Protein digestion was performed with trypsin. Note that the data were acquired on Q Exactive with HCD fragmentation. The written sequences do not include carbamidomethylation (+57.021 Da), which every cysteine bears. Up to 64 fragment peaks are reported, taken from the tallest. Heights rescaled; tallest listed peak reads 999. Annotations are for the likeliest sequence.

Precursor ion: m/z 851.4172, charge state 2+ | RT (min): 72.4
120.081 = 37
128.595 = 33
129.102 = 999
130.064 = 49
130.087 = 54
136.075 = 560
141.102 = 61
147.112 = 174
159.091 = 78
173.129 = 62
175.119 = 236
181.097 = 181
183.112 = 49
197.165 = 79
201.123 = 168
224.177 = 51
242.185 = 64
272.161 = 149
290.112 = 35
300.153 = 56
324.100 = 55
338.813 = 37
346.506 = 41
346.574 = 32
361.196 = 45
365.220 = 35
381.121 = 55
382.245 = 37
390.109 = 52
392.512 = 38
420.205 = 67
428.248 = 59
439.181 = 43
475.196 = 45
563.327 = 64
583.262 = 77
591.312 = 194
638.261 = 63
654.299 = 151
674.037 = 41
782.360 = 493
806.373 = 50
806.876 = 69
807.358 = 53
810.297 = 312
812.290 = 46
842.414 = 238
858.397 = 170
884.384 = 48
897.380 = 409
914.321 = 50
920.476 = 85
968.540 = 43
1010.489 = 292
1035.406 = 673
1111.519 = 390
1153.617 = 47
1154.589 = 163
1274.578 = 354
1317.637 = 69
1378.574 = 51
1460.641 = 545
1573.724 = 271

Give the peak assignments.
175.119 y(1) | 420.205 y(4) | 583.262 y(5) | 654.299 y(6) | 782.360 y(7) | 897.380 y(8) | 1111.519 y(10) | 1274.578 y(11) | 1460.641 y(13) | 1573.724 y(14) | 242.185 b(2) | 428.248 b(4) | 591.312 b(5) | 920.476 b(8) | 224.177 b(2)-18 | 842.414 parent-18^2+ | 300.153 internal LGE | 136.075 immonium Y

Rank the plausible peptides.
KLGEYTIDQAYGGMR
ID confidence: 99%

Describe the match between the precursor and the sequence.
The calculated m/z is 851.4169, so the error is +0.4 ppm.